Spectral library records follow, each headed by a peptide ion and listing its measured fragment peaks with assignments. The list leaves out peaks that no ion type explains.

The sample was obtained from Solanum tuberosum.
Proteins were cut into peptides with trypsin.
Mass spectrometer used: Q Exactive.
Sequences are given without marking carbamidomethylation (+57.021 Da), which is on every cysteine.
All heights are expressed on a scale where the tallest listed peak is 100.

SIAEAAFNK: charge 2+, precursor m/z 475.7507
84.081 2 imm K-NH3
86.097 8 imm L/I
120.081 3 imm F
129.102 4 y1-H2O
130.086 1 y1-NH3
147.112 3 y1
173.128 42 a2
201.086 4 int(AE)
201.123 11 b2
244.129 2 y2-NH3
244.165 11 a3
261.155 9 y2
272.124 7 int(AEA)
343.160 6 int(AEAA)
408.223 12 y3
479.262 9 y4
550.297 23 y5
679.341 19 y6
750.376 100 y7
Match confidence: 99%